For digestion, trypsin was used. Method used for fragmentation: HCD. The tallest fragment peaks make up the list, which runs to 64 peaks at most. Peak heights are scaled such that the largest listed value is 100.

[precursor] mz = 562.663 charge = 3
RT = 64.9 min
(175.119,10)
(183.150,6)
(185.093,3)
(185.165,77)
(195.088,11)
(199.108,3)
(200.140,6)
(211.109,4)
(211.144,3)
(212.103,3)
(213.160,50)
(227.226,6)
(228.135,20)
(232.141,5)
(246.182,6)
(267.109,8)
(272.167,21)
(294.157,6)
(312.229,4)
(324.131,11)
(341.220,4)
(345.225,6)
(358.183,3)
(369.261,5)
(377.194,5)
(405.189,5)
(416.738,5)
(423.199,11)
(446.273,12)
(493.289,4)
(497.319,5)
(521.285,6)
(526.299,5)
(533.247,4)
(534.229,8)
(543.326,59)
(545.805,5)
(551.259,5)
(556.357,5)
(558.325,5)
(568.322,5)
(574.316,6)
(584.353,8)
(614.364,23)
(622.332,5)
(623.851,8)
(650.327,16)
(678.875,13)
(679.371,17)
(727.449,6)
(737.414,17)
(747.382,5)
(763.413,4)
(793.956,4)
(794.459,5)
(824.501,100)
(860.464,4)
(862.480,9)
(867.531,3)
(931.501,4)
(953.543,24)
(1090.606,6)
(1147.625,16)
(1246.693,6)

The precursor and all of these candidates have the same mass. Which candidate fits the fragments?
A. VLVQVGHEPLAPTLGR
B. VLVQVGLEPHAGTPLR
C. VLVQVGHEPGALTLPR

Best fit: A
Tally of matched b and y ions: 21 for A, 14 for B and 16 for C.

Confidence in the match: almost certain, 99%
Assigned peaks: 175.119 -> y1 | 232.141 -> y2 | 345.225 -> y3 | 446.273 -> y4 | 543.326 -> y5 | 272.167 -> y5^2+ | 614.364 -> y6 | 727.449 -> y7 | 824.501 -> y8 | 953.543 -> y9 | 1090.606 -> y10 | 545.805 -> y10^2+ | 1147.625 -> y11 | 574.316 -> y11^2+ | 1246.693 -> y12 | 623.851 -> y12^2+ | 737.414 -> y14^2+ | 793.956 -> y15^2+ | 213.160 -> b2 | 312.229 -> b3 | 862.480 -> b8 | 526.299 -> y5-17 | 678.875 -> y13-18^2+ | 679.371 -> y13-17^2+ | 185.165 -> a2 | 183.150 -> int. PL-28 | 195.088 -> int. GH | 199.108 -> int. PT | 200.140 -> int. VQ-28 | 211.144 -> int. PL | 228.135 -> int. VQ | 267.109 -> int. HE | 294.157 -> int. VGH | 324.131 -> int. GHE | 341.220 -> int. LVQ | 423.199 -> int. VGHE | 794.459 -> y15^2+ M+1